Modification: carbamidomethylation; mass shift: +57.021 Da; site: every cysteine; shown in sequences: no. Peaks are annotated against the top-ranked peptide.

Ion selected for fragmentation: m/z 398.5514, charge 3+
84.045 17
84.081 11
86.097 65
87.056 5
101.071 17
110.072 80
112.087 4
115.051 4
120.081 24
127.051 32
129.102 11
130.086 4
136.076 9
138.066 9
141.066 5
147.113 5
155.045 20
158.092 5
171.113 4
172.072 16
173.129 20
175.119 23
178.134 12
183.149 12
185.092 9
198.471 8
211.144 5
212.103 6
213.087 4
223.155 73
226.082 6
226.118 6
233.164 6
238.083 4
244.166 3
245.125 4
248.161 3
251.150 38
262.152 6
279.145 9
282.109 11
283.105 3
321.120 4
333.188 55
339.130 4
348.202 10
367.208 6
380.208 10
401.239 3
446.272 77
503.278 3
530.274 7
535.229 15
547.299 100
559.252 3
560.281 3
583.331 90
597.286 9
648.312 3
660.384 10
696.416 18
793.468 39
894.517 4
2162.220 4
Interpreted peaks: 175.12 is y1, 262.15 is y2, 333.19 is y3, 446.27 is y4, 583.33 is y5, 696.42 is y6, 793.47 is y7, 894.52 is y8, 172.07 is b2, 158.09 is y1-NH3, 245.13 is y2-NH3, 503.28 is y9-NH3++, 155.05 is b2-NH3, 283.11 is b3-NH3, 183.15 is internal PL-CO, 211.14 is internal PL, 223.16 is internal LH-CO, 251.15 is internal LH, 348.20 is internal PLH, 84.05 is Q-NH3 immonium, 86.10 is L/I immonium, 87.06 is N immonium, 101.07 is Q immonium, 110.07 is H immonium, 112.09 is R-NH3 immonium
Leading candidate: GNQTPLHIASR
Match confidence: 99%
Other contenders: none close
Molecular formula: C50H84N18O16
Explained intensity: 63%
Bonds covered: 9 of 10
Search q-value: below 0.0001
Stretches of unproven order: G1-N2

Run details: The sample comes from Schistosoma mansoni. Sample conditions: material: esophageal fragment; time: adult, 45 days after mouse infection. Digestion was done with trypsin.